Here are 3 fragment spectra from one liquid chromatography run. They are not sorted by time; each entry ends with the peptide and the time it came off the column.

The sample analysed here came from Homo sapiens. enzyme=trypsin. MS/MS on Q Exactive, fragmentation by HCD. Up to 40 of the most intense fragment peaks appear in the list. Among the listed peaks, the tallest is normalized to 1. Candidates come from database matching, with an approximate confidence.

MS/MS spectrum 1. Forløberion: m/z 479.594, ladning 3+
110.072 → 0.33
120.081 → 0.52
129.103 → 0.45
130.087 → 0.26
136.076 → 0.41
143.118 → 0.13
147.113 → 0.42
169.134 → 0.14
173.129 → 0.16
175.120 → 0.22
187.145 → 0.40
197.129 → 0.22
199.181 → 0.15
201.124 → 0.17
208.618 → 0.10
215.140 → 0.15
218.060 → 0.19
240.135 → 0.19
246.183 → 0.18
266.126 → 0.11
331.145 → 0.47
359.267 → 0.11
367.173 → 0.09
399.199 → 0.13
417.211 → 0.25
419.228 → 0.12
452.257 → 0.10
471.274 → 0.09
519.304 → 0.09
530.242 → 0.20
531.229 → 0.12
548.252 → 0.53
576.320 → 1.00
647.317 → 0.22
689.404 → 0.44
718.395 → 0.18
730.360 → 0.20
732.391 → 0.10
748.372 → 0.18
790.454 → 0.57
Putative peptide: KSNSMVTLGC(cam)LVK
Estimated probability: 0.99
Matched peaks:
* 129.10 = y1-H2O
* 130.09 = y1-NH3
* 147.11 = y1
* 173.13 = internal-VT-CO
* 187.15 = internal-TL-CO
* 197.13 = internal-TL-H2O
* 201.12 = internal-VT
* 215.14 = internal-TL
* 218.06 = internal-GC(cam)
* 246.18 = y2
* 331.15 = internal-LGC(cam)
* 359.27 = y3
* 399.20 = b4-H2O
* 417.21 = b4
* 519.30 = y4
* 530.24 = b5-H2O
* 531.23 = b5-NH3
* 548.25 = b5
* 576.32 = y5
* 647.32 = b6
* 689.40 = y6
* 730.36 = b7-H2O
* 748.37 = b7
* 790.45 = y7
RT: 42.9 min

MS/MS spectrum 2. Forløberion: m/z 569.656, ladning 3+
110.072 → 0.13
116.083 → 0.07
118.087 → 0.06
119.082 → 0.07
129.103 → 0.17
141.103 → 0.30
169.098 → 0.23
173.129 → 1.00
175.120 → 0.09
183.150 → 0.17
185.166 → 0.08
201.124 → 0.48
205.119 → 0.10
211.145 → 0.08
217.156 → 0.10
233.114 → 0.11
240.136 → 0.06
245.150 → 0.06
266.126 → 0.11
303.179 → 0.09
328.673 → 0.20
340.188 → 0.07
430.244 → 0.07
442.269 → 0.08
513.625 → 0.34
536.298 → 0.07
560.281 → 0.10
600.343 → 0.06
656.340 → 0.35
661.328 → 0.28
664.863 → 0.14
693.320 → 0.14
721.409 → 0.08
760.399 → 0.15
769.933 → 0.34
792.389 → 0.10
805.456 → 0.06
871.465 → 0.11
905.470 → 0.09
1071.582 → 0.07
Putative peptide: PAPIEKSISKPEGTPR
Estimated probability: 0.99
Matched peaks:
* 141.10 = a2
* 169.10 = b2
* 175.12 = y1
* 328.67 = y6++
* 340.19 = internal-PIE
* 430.24 = y4
* 513.63 = y14+++
* 536.30 = y10++
* 600.34 = y11++
* 656.34 = y6
* 664.86 = y12++
* 721.41 = y13++
* 769.93 = y14++
* 805.46 = y15++
* 871.47 = y8
* 1071.58 = y10
RT: 21.0 min

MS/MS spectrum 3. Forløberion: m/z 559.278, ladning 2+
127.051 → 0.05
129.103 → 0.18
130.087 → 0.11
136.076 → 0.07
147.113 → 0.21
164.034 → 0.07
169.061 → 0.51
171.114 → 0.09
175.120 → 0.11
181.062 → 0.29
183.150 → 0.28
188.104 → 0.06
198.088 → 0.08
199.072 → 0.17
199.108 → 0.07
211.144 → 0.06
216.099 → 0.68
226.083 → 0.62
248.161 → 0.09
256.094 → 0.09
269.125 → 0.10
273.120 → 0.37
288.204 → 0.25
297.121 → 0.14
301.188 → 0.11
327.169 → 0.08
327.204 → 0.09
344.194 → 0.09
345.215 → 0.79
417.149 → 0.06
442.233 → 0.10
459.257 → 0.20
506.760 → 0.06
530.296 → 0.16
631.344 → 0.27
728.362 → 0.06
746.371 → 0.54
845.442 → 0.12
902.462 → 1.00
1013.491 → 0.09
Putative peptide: SQGVDTANPTK
Estimated probability: 0.99
Matched peaks:
* 129.10 = y1-H2O
* 130.09 = y1-NH3
* 147.11 = y1
* 171.11 = internal-PT-CO
* 188.10 = a2
* 198.09 = b2-H2O
* 199.07 = b2-NH3
* 199.11 = internal-PT
* 216.10 = b2
* 248.16 = y2
* 256.09 = b3-NH3
* 273.12 = b3
* 327.20 = y3-H2O
* 345.22 = y3
* 442.23 = y4-NH3
* 459.26 = y4
* 506.76 = y10-H2O++
* 530.30 = y5
* 631.34 = y6
* 728.36 = y7-H2O
* 746.37 = y7
* 845.44 = y8
* 902.46 = y9
* 1013.49 = y10-NH3
RT: 36.0 min